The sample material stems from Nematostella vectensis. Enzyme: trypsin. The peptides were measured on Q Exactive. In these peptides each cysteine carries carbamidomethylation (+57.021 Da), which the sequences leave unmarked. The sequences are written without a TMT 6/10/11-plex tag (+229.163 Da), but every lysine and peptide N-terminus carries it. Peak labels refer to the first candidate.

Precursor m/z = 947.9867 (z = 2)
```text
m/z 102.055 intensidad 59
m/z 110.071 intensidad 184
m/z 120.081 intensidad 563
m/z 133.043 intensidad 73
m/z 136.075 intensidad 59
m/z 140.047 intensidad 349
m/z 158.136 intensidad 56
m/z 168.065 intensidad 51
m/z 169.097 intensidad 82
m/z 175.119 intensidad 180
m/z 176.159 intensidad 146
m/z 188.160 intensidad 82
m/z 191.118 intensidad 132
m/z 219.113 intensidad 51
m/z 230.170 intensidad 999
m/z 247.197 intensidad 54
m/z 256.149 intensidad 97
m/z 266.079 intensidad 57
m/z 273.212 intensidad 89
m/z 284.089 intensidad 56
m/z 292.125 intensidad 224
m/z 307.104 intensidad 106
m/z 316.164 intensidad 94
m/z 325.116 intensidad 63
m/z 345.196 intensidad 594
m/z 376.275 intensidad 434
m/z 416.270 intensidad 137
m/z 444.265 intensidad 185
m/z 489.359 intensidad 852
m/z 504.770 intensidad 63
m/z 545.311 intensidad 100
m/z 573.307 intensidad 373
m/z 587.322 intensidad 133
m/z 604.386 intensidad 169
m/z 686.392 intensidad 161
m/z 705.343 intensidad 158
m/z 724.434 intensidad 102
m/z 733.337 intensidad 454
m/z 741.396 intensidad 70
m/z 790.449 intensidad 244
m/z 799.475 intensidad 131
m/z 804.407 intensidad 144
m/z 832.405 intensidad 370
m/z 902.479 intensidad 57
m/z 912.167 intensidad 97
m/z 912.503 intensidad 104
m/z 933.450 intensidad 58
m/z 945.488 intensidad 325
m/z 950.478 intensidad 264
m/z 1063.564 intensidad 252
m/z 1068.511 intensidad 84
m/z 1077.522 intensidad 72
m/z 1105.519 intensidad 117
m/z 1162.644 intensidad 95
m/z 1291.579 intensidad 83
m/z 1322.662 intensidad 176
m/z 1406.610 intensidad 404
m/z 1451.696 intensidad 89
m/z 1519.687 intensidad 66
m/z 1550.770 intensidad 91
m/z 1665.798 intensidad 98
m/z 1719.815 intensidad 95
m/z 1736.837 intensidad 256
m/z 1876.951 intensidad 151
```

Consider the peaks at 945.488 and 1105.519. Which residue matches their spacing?
The residue matching the gap of 160.031 is cysteine (C) with carbamidomethylation, residue mass 160.031.

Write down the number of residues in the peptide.
It contains 12 residues.

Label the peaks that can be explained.
y1	376.275
y2	489.359
y3	604.386
y5	790.449
y6	950.478
y7	1063.564
y9	1322.662
y10	1451.696
y11	1550.770
b1	345.196
b2	444.265
b3	573.307
b4	733.337
b5	832.405
b6	945.488
b7	1105.519
b9	1291.579
b10	1406.610
b11	1519.687
y6-NH3	933.450
a2	416.270
a3	545.311
a4	705.343
a5	804.407
a7	1077.522
Imm-E	102.055
Imm-C(cam)	133.043
whole tag	230.170

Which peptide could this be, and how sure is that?
DVECVLCGEDLK
Posterior probability: 99%